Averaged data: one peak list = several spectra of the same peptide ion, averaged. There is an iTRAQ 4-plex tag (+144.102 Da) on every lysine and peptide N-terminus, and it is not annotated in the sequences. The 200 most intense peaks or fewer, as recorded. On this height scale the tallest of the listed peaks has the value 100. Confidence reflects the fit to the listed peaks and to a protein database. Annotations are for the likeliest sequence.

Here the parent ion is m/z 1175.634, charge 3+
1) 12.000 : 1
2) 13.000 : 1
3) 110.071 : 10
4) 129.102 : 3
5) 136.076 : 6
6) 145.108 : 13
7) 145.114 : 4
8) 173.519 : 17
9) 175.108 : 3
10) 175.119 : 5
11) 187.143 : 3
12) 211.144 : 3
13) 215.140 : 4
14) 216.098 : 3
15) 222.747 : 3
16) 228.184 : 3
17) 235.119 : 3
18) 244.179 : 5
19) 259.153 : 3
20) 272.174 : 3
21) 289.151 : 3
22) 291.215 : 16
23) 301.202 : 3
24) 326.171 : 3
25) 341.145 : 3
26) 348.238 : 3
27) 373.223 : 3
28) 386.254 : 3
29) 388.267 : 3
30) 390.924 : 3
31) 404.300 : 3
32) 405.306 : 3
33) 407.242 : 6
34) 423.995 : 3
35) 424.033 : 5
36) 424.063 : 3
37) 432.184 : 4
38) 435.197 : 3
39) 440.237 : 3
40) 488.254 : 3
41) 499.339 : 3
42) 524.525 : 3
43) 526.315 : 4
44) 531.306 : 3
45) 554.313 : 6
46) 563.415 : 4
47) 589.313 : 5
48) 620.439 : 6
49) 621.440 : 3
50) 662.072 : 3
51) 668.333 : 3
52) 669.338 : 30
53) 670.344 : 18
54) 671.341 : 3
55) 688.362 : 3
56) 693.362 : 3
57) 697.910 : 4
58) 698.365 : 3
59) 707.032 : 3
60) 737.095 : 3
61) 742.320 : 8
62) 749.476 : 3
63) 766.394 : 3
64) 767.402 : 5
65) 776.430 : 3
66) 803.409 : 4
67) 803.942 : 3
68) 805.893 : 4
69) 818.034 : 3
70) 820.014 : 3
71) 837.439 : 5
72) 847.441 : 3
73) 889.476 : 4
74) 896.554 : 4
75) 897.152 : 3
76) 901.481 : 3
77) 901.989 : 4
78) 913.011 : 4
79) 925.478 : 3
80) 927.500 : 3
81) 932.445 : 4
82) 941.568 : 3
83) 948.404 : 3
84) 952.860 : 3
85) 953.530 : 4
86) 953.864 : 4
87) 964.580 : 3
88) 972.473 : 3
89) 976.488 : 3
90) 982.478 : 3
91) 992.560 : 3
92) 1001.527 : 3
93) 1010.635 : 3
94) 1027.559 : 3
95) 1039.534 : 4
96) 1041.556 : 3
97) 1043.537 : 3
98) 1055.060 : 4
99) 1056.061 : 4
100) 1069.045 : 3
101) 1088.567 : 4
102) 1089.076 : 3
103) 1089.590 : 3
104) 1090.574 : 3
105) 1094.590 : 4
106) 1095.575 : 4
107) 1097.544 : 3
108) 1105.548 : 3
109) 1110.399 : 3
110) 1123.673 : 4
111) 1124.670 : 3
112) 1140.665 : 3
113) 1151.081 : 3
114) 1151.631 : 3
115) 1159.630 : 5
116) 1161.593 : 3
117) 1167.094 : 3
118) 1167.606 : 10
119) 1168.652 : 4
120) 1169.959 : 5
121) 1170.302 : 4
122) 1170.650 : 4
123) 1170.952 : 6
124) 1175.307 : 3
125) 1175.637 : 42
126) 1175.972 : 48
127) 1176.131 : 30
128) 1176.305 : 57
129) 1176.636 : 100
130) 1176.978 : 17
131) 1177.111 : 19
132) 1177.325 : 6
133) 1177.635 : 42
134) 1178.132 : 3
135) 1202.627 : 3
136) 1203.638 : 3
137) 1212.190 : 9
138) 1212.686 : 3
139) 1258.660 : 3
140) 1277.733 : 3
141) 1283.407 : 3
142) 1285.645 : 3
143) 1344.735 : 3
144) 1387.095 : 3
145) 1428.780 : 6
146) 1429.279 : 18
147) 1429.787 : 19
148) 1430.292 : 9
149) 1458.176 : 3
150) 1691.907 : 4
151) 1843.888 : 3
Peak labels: 291.215 [y1] | 563.415 [y2] | 620.439 [y3] | 749.476 [y4] | 896.554 [y5] | 1123.673 [y7] | 1344.735 [y20^2] | 1428.780 [y22^2] | 1094.590 [y25^3] | 244.179 [b1] | 407.242 [b2] | 554.313 [b3] | 669.338 [b4] | 766.394 [b5] | 837.439 [b6] | 1258.660 [b20^2] | 526.315 [a3] | 1169.959 [parent-NH3^3] | 1175.637 [parent^3] | 216.098 [int. SGA] | 435.197 [int. PAHE] | 110.071 [H immonium] | 136.076 [Y immonium] | 145.108 [tag ion] | 621.440 [y3 iso1] | 670.344 [b4 iso1] | 671.341 [b4 iso2] | 1124.670 [y7 iso1] | 1170.302 [parent-NH3^3 iso1] | 1170.650 [parent-NH3^3 iso2] | 1175.972 [parent^3 iso1] | 1176.305 [parent^3 iso2] | 1176.636 [parent^3 iso3] | 1429.279 [y22^2 iso1] | 1429.787 [y22^2 iso2] | 1430.292 [y22^2 iso3]
Sequences that fit:
- VYFDPAHESGAINVNEIKENIFEGKK: fairly confident
Modifications: only the fixed ones; Theoretical neutral mass: 3523.8798 Da; Bonds covered: 13 of 25; Protein match: Endoplasmic reticulum-resident calcium binding protein (ERC, Q8IIR7); Location: 238-263; Species: Plasmodium falciparum

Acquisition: The analysed material came from Plasmodium falciparum. Fragment ions were generated by HCD.